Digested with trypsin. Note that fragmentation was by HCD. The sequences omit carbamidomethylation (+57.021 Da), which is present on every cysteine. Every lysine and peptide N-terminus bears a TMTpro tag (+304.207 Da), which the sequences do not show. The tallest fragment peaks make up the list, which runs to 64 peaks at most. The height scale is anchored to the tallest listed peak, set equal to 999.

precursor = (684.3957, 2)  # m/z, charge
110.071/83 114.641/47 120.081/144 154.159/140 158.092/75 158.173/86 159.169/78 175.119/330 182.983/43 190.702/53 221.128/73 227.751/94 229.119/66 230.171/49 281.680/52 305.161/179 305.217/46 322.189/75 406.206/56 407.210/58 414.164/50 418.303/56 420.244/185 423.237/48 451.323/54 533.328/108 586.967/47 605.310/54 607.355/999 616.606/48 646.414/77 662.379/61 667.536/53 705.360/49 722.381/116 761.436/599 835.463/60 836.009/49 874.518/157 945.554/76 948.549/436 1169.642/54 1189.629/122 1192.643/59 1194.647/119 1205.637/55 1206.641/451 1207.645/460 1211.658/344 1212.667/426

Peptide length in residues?
A total of 9 residues.

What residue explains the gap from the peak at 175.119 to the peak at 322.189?
Observed 147.070, residue mass 147.068, matched to phenylalanine (F).

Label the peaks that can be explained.
175.119 -> y1; 322.189 -> y2; 423.237 -> y3; 607.355 -> y5; 722.381 -> y6; 835.463 -> y7; 948.549 -> y8; 420.244 -> b1; 533.328 -> b2; 646.414 -> b3; 761.436 -> b4; 874.518 -> b5; 945.554 -> b6; 158.092 -> y1-NH3; 305.161 -> y2-NH3; 406.206 -> y3-NH3; 705.360 -> y6-NH3; 229.119 -> int ID; 120.081 -> imm. F

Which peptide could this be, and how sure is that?
DLIDLATFR
ID confidence: almost certain

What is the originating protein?
Tectonic-like complex member MKS1 (MKS1, Q9NXB0), residues 50 to 58.

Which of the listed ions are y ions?
y1, y2, y3, y5, y6, y7 and y8.

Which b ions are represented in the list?
b1, b2, b3, b4, b5 and b6.

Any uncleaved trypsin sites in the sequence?
None were missed.